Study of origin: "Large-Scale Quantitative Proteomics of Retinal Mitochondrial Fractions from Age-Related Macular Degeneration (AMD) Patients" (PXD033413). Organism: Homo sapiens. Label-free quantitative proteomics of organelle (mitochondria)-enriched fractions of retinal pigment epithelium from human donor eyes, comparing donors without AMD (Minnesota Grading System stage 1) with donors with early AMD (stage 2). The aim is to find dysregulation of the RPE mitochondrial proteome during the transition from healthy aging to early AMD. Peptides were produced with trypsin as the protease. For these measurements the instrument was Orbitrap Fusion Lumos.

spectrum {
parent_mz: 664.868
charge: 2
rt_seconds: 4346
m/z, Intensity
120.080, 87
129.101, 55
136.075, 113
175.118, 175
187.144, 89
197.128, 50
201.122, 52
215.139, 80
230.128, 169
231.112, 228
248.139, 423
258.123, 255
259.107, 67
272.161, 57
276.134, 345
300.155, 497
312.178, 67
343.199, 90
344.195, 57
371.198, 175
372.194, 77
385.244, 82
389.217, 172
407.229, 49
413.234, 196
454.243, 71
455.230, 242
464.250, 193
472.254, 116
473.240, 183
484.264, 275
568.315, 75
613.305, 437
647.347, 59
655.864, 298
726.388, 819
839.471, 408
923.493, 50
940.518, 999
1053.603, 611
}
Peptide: QFITILEATHR
P(correct): 0.99
Mods: none | Formula: C60H97N17O17 | From protein: Phosphatidylserine lipase ABHD16A (ABHD16A, O95870) | Species: Homo sapiens | Observed mass: 1327.721 Da
Labelled peaks:
y(1) 175.118
y(2) 312.178
y(4) 484.264
y(5) 613.305
y(6) 726.388
y(7) 839.471
y(8) 940.518
y(9) 1053.603
b(2) 276.134
b(3) 389.217
y(8)-NH3 923.493
b(2)-H2O 258.123
b(2)-NH3 259.107
b(3)-NH3 372.194
b(4)-H2O 472.254
b(4)-NH3 473.240
a(2) 248.139
precursor-H2O^2+ 655.864
int. IT-CO 187.144
int. IT-H2O 197.128
int. IT 215.139
imm F 120.080